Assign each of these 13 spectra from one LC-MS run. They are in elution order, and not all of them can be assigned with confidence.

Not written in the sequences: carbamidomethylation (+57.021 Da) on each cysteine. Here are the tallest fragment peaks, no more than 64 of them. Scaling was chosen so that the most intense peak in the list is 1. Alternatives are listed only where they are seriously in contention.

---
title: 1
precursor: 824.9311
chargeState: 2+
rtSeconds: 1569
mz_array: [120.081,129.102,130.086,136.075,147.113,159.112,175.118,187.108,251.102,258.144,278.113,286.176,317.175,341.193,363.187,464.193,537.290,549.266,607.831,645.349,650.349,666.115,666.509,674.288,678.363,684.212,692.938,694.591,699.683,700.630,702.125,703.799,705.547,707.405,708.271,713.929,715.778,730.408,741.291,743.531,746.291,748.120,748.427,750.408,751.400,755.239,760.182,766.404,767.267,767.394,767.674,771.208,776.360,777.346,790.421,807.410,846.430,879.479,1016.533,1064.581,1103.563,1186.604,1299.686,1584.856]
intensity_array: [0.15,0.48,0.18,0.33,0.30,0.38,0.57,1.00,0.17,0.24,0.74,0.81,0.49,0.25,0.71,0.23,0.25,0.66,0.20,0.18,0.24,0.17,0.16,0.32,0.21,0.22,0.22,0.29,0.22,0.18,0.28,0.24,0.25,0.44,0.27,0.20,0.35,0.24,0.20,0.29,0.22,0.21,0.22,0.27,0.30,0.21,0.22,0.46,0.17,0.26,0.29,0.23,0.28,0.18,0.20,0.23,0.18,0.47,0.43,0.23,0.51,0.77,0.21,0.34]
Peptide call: SVVLM(ox)SHLGRPDGHK
Estimated confidence: 0.99
Intensity explained: 28%
From protein: Phosphoglycerate kinase (PGK, P41759)
Assignments: y1-H2O at 129.102; y1-NH3 at 130.086; y1 at 147.113; a2 at 159.112; b2 at 187.108; b3 at 286.176; y3 at 341.193; y8 at 879.479; y9 at 1016.533; y10 at 1103.563; y11-CH4SO at 1186.604; y12-CH4SO at 1299.686

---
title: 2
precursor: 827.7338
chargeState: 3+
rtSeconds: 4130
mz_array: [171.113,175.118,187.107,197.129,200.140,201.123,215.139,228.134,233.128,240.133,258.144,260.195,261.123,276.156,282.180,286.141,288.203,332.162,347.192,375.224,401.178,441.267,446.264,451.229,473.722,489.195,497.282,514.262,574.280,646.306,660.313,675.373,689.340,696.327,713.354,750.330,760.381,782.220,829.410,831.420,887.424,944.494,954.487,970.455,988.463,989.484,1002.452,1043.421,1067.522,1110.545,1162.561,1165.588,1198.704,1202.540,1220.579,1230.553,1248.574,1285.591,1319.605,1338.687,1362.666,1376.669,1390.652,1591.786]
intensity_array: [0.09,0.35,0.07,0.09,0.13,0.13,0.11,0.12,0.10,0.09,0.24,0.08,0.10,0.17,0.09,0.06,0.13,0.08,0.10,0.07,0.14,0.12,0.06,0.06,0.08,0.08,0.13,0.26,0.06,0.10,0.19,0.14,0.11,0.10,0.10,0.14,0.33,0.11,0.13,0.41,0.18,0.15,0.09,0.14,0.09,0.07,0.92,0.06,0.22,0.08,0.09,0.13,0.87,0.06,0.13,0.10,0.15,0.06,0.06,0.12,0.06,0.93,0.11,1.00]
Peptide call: VKADRDESSPYAAM(ox)LAAQDVAEK
Estimated confidence: 0.98
Intensity explained: 30%
From protein: Putative 40s ribosomal protein S14 (G4VHS0)
Assignments: y2-H2O at 258.144; y2 at 276.156; b3-NH3 at 282.180; int. DVA at 286.141; int. PYA at 332.162; y3 at 347.192; int. RDE at 401.178; y4 at 446.264; b8^2 at 451.229; b12^2 at 660.313; y6 at 689.340; y7 at 760.381; y8 at 831.420; y9 at 944.494; b9-H2O at 970.455; b9 at 988.463; b10-H2O at 1067.522; y11 at 1162.561; a11 at 1220.579; b11-H2O at 1230.553; b11 at 1248.574; b12 at 1319.605; a13 at 1362.666; b13 at 1390.652

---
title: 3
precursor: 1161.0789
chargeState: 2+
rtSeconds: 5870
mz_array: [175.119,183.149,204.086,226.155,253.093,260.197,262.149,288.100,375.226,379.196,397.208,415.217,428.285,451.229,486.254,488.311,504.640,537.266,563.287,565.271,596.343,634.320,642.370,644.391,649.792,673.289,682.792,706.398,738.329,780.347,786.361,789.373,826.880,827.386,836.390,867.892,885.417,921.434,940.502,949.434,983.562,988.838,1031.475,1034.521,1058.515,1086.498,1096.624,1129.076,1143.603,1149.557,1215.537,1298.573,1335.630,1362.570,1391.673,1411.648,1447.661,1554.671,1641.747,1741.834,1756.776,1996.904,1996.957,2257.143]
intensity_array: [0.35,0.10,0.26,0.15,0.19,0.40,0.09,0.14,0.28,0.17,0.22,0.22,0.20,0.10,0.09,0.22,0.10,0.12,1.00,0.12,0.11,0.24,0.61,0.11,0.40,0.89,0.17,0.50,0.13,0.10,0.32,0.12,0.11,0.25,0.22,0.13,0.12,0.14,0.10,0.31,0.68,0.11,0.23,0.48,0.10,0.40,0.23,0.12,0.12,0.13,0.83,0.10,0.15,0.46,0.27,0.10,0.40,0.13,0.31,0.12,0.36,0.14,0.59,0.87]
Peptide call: TREGNDLYHEM(ox)ITTGVIDLK
Estimated confidence: 0.99
Intensity explained: 31%
From protein: ATP synthase subunit beta (A0A3Q0KEM2)
Assignments: y2 at 260.197; y3 at 375.226; y4 at 488.311; y6 at 644.391; b6 at 673.289; b12^2 at 738.329; b13-NH3^2 at 780.347; b7 at 786.361; b15^2 at 867.892; a8 at 921.434; b8 at 949.434; b18^2 at 1031.475; b9 at 1086.498; prec-CH4SO^2 at 1129.076; b10 at 1215.537; b11-CH4SO at 1298.573; b11 at 1362.570; b12-CH4SO at 1411.648

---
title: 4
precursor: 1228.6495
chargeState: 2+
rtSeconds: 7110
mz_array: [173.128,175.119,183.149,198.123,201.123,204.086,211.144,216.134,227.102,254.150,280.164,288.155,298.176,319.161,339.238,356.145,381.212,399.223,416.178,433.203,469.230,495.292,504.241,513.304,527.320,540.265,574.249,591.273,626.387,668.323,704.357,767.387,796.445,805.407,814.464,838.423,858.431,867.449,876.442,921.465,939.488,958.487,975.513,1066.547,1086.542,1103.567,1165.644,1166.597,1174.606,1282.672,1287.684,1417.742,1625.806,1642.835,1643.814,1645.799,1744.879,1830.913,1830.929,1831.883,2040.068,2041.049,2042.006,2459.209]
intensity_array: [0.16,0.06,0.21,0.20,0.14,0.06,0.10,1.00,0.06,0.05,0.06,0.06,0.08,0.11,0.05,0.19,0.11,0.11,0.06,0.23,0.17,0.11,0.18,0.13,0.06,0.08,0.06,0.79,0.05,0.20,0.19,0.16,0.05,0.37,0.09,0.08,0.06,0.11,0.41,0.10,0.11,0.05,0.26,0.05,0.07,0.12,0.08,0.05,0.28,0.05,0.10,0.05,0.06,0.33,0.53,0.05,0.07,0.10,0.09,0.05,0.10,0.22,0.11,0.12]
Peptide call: SLSKPISTPEEIAQVATISANGDK
Estimated confidence: 0.99
Intensity explained: 76%
Assignments: a2 at 173.128; int. PI-CO at 183.149; int. SK-H2O at 198.123; b2 at 201.123; int. PI at 211.144; int. SK at 216.134; int. PE at 227.102; int. PIS-H2O at 280.164; b3 at 288.155; int. PIS at 298.176; y3 at 319.161; int. KPI at 339.238; int. PEE at 356.145; b4-NH3 at 399.223; y4-NH3 at 416.178; y4 at 433.203; int. PEEI at 469.230; b5-H2O at 495.292; y5 at 504.241; b5 at 513.304; int. PEEIA at 540.265; y6-NH3 at 574.249; y6 at 591.273; b6 at 626.387; int. PEEIAQ at 668.323; y7 at 704.357; y8 at 805.407; b8 at 814.464; y9-H2O at 858.431; y9 at 876.442; y10-NH3 at 958.487; y10 at 975.513; y11-NH3 at 1086.542; y11 at 1103.567; y12 at 1174.606; y13 at 1287.684; y16-NH3 at 1625.806; y16 at 1642.835; y18 at 1830.913; y20 at 2041.049

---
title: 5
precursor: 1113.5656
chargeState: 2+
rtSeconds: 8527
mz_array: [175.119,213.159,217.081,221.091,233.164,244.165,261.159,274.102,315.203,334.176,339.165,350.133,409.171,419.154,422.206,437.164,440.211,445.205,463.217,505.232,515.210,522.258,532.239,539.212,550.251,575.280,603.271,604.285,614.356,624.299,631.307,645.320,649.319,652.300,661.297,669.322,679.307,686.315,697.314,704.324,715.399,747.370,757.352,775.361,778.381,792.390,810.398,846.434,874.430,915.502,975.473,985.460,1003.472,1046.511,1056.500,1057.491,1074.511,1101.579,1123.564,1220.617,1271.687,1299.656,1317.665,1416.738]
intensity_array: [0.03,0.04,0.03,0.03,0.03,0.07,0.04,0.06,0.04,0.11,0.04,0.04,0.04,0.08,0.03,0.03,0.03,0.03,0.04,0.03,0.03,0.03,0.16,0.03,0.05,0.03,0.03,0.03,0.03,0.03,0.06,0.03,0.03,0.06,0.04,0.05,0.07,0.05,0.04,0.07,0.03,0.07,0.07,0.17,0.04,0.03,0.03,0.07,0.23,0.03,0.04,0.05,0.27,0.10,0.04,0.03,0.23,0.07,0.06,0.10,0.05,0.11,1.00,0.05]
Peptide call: LFSEGYLVPPGSTYTAVEAPK
Estimated confidence: 0.99
Intensity explained: 45%
Assignments: a2 at 233.164; y2 at 244.165; b2 at 261.159; int. SEG at 274.102; y3 at 315.203; int. GYL at 334.176; int. PPGS at 339.165; int. EGY at 350.133; int. GSTY at 409.171; int. SEGY at 437.164; int. PPGST at 440.211; int. EGYL at 463.217; y6 at 614.356; a6 at 669.322; b6-H2O at 679.307; b6 at 697.314; y7 at 715.399; b7-H2O at 792.390; b7 at 810.398; y11 at 1123.564; y12 at 1220.617; y13-H2O at 1299.656; y13 at 1317.665; y14 at 1416.738

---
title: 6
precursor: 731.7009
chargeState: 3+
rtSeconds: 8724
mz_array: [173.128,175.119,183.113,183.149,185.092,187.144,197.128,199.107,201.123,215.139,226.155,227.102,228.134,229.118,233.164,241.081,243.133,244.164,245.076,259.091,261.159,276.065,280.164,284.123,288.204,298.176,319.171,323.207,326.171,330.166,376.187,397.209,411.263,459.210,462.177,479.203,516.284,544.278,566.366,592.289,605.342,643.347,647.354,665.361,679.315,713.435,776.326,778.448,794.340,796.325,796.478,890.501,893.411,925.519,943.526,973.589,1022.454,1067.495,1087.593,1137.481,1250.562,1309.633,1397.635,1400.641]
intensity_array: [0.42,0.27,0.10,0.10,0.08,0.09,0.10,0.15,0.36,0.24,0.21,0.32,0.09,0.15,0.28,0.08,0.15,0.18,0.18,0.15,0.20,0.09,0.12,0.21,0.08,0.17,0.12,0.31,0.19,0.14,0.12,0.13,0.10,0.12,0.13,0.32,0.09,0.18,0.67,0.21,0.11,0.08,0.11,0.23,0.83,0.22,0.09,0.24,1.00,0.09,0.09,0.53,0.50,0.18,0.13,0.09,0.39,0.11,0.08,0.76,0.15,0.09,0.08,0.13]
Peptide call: EQKPSIIFIDEVDSLCGSR
Estimated confidence: 0.99
Intensity explained: 59%
From protein: vesicle-fusing ATPase (G4VPD0)
Assignments: int. SI-CO at 173.128; y1 at 175.119; int. SI-H2O at 183.113; b3-NH3^2 at 185.092; int. SI at 201.123; int. KP at 226.155; int. ID at 229.118; int. IF-CO at 233.164; b2-NH3 at 241.081; int. DE at 245.076; int. IF at 261.159; int. PSI-H2O at 280.164; int. PSI at 298.176; y3 at 319.171; int. FID at 376.187; y4-NH3 at 462.177; y4 at 479.203; y5 at 592.289; b6-H2O at 665.361; y6 at 679.315; y7-H2O at 776.326; b7-H2O at 778.448; y7 at 794.340; y8 at 893.411; b8-H2O at 925.519; b8 at 943.526; y9 at 1022.454; y10 at 1137.481; y11 at 1250.562; y12 at 1397.635

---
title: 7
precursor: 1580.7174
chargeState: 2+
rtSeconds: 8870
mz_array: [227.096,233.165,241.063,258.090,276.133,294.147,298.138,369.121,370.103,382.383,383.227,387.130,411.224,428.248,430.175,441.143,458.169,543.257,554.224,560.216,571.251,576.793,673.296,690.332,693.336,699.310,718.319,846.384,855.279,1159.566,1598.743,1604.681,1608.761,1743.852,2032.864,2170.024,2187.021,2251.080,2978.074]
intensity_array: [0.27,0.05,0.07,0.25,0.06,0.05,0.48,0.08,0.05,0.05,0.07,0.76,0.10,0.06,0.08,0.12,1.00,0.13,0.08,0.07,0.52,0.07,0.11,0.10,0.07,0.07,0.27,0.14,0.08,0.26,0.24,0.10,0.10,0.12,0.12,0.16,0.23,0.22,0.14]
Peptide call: CPEALFQPSFLGM(ox)ESAGVHETTFNSIM(ox)K
Estimated confidence: 0.90
Intensity explained: 60%
From protein: Actin-2 (P53471)
Assignments: b2 at 258.090; int. FQ at 276.133; y2 at 294.147; int. PEA at 298.138; b3-H2O at 369.121; b3 at 387.130; int. PEAL at 411.224; a4 at 430.175; b4 at 458.169; a5 at 543.257; b5 at 571.251; b6 at 718.319; b7 at 846.384; y10-CH4SO at 1159.566

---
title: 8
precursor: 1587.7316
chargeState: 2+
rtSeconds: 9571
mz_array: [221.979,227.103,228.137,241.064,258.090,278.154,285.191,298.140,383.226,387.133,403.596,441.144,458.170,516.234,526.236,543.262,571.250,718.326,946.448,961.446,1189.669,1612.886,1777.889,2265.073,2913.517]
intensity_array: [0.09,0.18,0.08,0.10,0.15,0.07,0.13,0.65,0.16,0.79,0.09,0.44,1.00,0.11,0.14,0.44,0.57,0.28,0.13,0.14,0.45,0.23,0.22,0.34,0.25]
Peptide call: CPEALFQPSFLGM(ox)EASGIHETTYNSIMK
Estimated confidence: 0.55
Could also be: CPEALFQPSFLGMEASGIHETTYNSIM(ox)K (confidence 0.05); something unlisted (confidence 0.40)
Assignments, assuming the first: b2 at 258.090; y2 at 278.154; int. PEA at 298.140; b3 at 387.133; b4 at 458.170; a5 at 543.262; b5 at 571.250; b6 at 718.326; y21-CH4SO at 2265.073

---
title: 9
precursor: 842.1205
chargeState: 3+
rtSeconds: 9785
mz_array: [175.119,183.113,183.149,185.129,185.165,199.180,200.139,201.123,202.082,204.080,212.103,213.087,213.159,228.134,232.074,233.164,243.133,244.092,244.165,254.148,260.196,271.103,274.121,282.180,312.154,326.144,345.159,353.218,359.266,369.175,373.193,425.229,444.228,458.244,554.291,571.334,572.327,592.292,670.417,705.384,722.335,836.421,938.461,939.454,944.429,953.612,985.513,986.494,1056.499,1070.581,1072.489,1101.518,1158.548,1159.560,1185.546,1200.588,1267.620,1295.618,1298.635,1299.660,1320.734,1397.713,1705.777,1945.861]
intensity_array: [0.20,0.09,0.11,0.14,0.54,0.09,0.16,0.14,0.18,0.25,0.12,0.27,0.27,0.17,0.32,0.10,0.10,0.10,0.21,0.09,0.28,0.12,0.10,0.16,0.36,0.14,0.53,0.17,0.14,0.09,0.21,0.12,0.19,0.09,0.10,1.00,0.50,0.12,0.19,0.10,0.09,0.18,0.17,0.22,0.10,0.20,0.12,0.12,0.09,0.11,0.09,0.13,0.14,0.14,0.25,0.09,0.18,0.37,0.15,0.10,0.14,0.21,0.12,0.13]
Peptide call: VICAILENYQTEHGIIVPDVLK
Estimated confidence: 0.90
Intensity explained: 35%
From protein: serine--tRNA ligase (G4VIZ9)
Assignments: a2 at 185.165; b2 at 213.159; y2 at 260.196; int. VPD at 312.154; int. ICA at 345.159; y3 at 359.266; b3 at 373.193; b4 at 444.228; int. ICAI at 458.244; y5 at 571.334; y6 at 670.417; y9 at 953.612; y12 at 1320.734

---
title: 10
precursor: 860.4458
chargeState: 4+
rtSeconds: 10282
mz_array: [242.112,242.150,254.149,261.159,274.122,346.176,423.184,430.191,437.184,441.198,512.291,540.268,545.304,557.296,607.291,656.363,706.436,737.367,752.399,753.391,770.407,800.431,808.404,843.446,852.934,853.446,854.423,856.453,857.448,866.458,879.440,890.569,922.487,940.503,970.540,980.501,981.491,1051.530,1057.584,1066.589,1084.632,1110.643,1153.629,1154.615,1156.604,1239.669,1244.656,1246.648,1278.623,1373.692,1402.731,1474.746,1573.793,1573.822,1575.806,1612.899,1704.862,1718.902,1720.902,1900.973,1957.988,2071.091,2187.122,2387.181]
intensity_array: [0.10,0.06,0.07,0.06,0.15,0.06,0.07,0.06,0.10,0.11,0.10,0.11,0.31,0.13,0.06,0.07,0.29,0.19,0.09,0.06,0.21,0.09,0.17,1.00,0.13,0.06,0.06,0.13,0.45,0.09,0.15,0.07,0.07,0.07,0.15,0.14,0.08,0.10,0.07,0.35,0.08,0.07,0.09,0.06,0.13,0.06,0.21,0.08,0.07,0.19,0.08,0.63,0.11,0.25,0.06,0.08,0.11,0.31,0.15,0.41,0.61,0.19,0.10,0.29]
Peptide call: (pyro)-QITDVVNIGIGGSDLGPVM(ox)VTECLKPYASHIR
Estimated confidence: 0.85
Could also be: something unlisted (confidence 0.15)
Intensity explained: 32%
From protein: Glucose-6-phosphate isomerase (G4VPH5)
Assignments: int. GPV at 254.149; b4-H2O at 423.184; b4 at 441.198; y4 at 512.291; b5 at 540.268; b7 at 753.391; y7 at 843.446; b8 at 866.458; y9 at 1084.632; y10 at 1244.656; y24-NH3^2 at 1278.623; y11 at 1373.692; y12 at 1474.746; y13 at 1573.822; b18 at 1718.902

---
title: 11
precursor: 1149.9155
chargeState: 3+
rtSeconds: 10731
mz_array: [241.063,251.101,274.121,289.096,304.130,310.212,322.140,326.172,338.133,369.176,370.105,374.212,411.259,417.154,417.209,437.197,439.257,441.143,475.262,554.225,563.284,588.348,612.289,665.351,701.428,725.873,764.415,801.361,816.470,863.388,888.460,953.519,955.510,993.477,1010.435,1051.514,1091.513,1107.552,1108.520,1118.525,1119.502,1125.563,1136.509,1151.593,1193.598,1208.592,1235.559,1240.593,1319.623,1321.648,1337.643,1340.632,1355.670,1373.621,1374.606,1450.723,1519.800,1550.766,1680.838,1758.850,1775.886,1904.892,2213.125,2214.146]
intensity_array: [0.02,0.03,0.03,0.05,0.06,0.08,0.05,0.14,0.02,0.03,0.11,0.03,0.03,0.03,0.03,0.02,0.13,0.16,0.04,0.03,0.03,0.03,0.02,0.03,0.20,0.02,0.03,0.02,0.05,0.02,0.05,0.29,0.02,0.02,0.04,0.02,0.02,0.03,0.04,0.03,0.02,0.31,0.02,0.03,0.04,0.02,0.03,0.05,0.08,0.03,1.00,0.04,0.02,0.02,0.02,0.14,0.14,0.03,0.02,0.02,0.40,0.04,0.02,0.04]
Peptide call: YASICQQNGLVPIVEPEVLPDGDHDLLTAQR
Estimated confidence: 0.90
Intensity explained: 75%
From protein: Fructose-bisphosphate aldolase (P53442)
Assignments: int. IC at 274.121; int. CQ at 289.096; b3-H2O at 304.130; int. LVP at 310.212; b3 at 322.140; int. VEP at 326.172; y3 at 374.212; int. CQQ at 417.154; b4-H2O at 417.209; int. PIVE at 439.257; y4 at 475.262; y10^2 at 563.284; y5 at 588.348; y11-NH3^2 at 612.289; int. PIVEPE at 665.351; y6 at 701.428; y13^2 at 725.873; y7 at 816.470; y16^2 at 888.460; y8 at 953.519; y9-NH3 at 1051.514; y20^2 at 1107.552; y10-NH3 at 1108.520; y10 at 1125.563; y11 at 1240.593; y12-H2O at 1319.623; y12 at 1337.643; y13 at 1450.723; y16-NH3 at 1758.850; y16 at 1775.886; y20 at 2214.146

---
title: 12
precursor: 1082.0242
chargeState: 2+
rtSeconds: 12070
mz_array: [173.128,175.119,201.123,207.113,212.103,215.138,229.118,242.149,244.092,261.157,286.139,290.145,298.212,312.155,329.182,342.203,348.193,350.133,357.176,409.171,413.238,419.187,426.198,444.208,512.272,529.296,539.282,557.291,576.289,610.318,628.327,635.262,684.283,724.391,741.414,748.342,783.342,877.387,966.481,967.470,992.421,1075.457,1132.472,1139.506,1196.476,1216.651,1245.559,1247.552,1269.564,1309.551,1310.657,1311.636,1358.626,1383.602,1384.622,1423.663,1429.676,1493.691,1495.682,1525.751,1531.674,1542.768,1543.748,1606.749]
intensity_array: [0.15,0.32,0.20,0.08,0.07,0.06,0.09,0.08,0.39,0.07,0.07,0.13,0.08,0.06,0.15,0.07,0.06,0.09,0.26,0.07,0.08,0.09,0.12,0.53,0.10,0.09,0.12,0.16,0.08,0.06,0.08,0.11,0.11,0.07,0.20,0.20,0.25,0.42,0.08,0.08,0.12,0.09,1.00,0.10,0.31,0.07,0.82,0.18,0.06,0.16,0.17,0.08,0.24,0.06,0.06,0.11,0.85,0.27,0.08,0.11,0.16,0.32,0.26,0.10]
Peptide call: SLQDIIAILGM(ox)DELSEEDR
Estimated confidence: 0.99
Intensity explained: 67%
From protein: ATP synthase subunit beta (A0A3Q0KEM2)
Assignments: a2 at 173.128; y1 at 175.119; b2 at 201.123; y2 at 290.145; int. IIA at 298.212; b3-NH3 at 312.155; b3 at 329.182; int. DII at 342.203; int. LQD at 357.176; int. DIIA at 413.238; y3 at 419.187; b4-H2O at 426.198; b4 at 444.208; a5 at 529.296; b5-H2O at 539.282; b5 at 557.291; y5 at 635.262; b7-NH3 at 724.391; b7 at 741.414; y6 at 748.342; y7 at 877.387; y8 at 992.421; y9-CH4SO at 1075.457; y10-CH4SO at 1132.472; y10 at 1196.476; y11-CH4SO at 1245.559; y11 at 1309.551; y13-CH4SO at 1429.676; y13 at 1493.691; y14-CH4SO at 1542.768; y14 at 1606.749

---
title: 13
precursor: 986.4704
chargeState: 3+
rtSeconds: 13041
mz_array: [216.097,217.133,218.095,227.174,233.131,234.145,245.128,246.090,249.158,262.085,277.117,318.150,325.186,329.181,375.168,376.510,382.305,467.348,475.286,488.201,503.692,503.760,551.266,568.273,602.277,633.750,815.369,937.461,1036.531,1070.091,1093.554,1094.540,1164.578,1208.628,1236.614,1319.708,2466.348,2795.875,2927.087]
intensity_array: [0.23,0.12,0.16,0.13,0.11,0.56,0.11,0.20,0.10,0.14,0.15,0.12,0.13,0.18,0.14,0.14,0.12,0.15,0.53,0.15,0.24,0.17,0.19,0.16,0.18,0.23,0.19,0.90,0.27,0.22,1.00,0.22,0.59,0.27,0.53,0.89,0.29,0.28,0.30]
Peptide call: NM(ox)ITGTSQADCAMLIVAAGVGEFEAGISK
Estimated confidence: 0.80
Could also be: NMITGTSQADCAM(ox)LIVAAGVGEFEAGISK (confidence 0.10)
From protein: Elongation factor 1-alpha (G4VAD2)
Assignments, assuming the first: y2 at 234.145; b2 at 262.085; int. AGIS at 329.181; b3 at 375.168; y5 at 475.286; y9 at 937.461; y10 at 1036.531; y11 at 1093.554; y12 at 1164.578

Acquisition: Material from Schistosoma mansoni was analysed. Conditions of this sample: material: male head; time: adult, 45 days after mouse infection; sex: male. Proteolysis was carried out with trypsin.